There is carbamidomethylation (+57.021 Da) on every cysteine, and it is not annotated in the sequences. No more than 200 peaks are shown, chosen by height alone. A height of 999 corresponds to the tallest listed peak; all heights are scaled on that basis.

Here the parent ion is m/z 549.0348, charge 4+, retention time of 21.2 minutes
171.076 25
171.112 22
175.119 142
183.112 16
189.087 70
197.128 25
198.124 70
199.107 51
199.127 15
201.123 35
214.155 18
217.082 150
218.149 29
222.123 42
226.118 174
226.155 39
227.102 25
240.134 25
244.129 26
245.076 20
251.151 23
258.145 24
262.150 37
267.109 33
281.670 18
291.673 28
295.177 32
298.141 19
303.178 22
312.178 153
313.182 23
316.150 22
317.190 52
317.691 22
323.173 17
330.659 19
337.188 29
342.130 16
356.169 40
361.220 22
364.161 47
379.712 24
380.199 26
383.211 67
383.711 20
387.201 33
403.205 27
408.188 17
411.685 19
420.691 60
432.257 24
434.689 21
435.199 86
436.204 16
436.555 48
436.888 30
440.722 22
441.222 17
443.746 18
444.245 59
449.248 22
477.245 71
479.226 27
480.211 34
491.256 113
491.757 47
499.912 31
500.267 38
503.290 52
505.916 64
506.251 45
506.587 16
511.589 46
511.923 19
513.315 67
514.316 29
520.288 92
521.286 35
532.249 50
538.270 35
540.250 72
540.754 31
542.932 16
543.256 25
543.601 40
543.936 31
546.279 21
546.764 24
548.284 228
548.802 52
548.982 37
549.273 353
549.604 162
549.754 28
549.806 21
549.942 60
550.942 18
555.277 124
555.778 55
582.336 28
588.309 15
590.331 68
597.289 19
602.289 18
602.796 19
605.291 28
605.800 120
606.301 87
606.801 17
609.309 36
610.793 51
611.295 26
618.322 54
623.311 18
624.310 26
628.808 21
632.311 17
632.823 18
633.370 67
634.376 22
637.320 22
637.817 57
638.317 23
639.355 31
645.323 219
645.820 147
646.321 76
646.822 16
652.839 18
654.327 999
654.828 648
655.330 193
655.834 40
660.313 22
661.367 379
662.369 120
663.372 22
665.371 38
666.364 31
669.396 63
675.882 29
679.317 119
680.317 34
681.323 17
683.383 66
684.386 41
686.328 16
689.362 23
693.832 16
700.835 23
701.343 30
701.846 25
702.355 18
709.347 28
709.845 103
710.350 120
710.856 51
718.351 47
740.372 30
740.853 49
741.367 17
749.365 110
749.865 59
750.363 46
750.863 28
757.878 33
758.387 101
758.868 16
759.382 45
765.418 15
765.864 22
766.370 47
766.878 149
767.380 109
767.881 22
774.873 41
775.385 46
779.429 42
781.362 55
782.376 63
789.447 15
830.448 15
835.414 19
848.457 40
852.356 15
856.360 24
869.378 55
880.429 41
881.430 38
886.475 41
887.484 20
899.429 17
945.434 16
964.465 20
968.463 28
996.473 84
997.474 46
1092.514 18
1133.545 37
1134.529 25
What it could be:
#1 APEHIIPQPTQTDRAPEHR 99%
Mods: none
Chemical formula: C94H149N31O30
Explained intensity: 53%
Backbone bonds with an ion: 13 of 18
Precursor neutral mass: 2192.110 Da
Fragment annotation: y1 (175.12); y2 (312.18); y4 (538.27); y5 (609.31); y6 (765.42); y6++ (383.21); y7 (880.43); y7++ (440.72); y9++ (555.28); y10++ (605.80); y11++ (654.33); y11+++ (436.56); y12++ (718.35); y13++ (766.88); y13+++ (511.59); b3 (298.14); b4 (435.20); b6 (661.37); b7++ (379.71); b8 (886.48); b8++ (443.75); y8-NH3 (964.47); y9-NH3 (1092.51); y9-H2O++ (546.28); y9-NH3++ (546.76); y10-NH3++ (597.29); y11-H2O++ (645.32); y12-H2O++ (709.35); y12-NH3++ (709.85); y13-H2O++ (757.88); a6 (633.37); internal-PT-CO (171.11); internal-TD-CO (189.09); internal-PQ-CO (198.12); internal-PT (199.11); internal-TD (217.08); internal-PQ (226.12); internal-PE (227.10); internal-HI (251.15); internal-EH (267.11); internal-PQP (323.17); internal-PEH (364.16); internal-PEHI (477.25); internal-PEHII (590.33); internal-PQ-CO isotope (199.13); y2 isotope (313.18); y6++ isotope (383.71); b4 isotope (436.20); y11+++ isotope (436.89); y7++ isotope (441.22); y13+++ isotope (511.92); y9++ isotope (555.78); y10++ isotope (606.30); y10++ 2nd isotope (606.80); a6 isotope (634.38); y11-H2O++ isotope (645.82); y11-H2O++ 2nd isotope (646.32); y11-H2O++ 3rd isotope (646.82); y11++ isotope (654.83); y11++ 2nd isotope (655.33); y11++ 3rd isotope (655.83); b6 isotope (662.37); b6 2nd isotope (663.37); y12-NH3++ isotope (710.35); y12-NH3++ 2nd isotope (710.86); y13++ isotope (767.38); y13++ 2nd isotope (767.88); y7 isotope (881.43); b8 isotope (887.48)

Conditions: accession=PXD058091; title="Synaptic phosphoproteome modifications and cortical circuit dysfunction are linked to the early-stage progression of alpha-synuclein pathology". Sample origin: Mus musculus. Sample details: strain: C57; material: sensorimotor cortex homogenate; treatment: alpha-synuclein preformed fibrils; time: 3 months post-injection; extract: phosphopeptide enrichment (PolyMAC). Enzymatic digestion was performed using trypsin. Instrument used: Orbitrap Fusion Lumos. Fragmentation used: HCD.